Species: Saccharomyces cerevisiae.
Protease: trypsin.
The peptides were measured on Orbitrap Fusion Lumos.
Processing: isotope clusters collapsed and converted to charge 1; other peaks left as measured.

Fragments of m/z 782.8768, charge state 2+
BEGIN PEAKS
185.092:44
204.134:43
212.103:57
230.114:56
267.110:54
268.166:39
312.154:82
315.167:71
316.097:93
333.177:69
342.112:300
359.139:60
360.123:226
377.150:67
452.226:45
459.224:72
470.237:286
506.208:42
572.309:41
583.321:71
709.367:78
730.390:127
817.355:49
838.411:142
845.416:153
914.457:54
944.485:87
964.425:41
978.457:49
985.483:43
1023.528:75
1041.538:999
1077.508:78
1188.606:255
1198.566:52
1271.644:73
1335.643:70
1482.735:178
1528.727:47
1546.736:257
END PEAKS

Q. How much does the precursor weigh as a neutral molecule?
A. It is 1563.739 Da, since (m/z − 1.00728) × 2 gives that value.

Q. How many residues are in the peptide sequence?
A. 13 residues long.

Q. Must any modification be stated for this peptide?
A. Yes. Mods: oxidation on M3.

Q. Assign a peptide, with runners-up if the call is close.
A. QTM(ox)FPVDFIHEGK (firm, 99%)

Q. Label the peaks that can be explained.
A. {"y9": 1041.538, "y4": 470.237, "y10": 1188.606, "b3-17": 360.123, "y7": 845.416, "y6": 730.390, "y8": 944.485, "int. PVD": 312.154, "b9-18": 1077.508, "int. PVDFIH": 709.367, "y9-18": 1023.528, "y11-64": 1271.644, "int. FPVD": 459.224, "y3-18": 315.167, "y5": 583.321, "y11": 1335.643, "y3": 333.177, "b3": 377.150, "b3-18": 359.139, "b2-18": 212.103, "b2": 230.114, "int. HE": 267.110, "b7-18": 817.355, "y4-18": 452.226, "y2": 204.134, "b4-18": 506.208, "b8-18": 964.425, "int. PVDFI": 572.309}

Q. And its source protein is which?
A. Acetyl-CoA carboxylase (ACC1, Q00955), residues 616 to 628.

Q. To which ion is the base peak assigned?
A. At m/z 1041.538 the ion is y9, which denotes the last 9 residues (PVDFIHEGK), charge 1+.